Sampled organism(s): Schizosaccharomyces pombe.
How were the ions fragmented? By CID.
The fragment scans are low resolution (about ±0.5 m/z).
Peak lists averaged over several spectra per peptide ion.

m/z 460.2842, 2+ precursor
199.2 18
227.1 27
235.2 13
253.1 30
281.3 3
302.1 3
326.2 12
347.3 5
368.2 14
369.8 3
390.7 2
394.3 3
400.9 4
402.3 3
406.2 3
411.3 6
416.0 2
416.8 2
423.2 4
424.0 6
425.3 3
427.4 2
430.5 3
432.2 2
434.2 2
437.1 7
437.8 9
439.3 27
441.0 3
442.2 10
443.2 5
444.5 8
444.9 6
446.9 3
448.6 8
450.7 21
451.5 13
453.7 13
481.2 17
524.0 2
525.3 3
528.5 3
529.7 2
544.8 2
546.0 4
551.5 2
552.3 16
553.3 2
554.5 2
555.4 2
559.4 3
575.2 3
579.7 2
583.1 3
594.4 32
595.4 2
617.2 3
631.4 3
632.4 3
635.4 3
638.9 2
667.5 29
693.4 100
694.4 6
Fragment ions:
| m/z | ion |
|---|---|
| 199.2 | a2 |
| 227.1 | b2 |
| 253.1 | y2 |
| 326.2 | b3 |
| 368.2 | y3 |
| 439.3 | b4 |
| 481.2 | y4 |
| 552.3 | b5 |
| 553.3 | b5 13C |
| 594.4 | y5 |
| 595.4 | y5 13C |
| 667.5 | b6 |
| 693.4 | y6 |
| 694.4 | y6 13C |
Plausible peptides:
  LIVILDPH [secure, 99%]
PTMs: none; Monoisotopic mass: 918.5539 Da; Explained intensity: 60%; Cleavages seen: 5 of 7; Source protein: Glucosidase 2 subunit alpha (gls2, Q9US55); Residues: 445-452; Protein's organism: Schizosaccharomyces pombe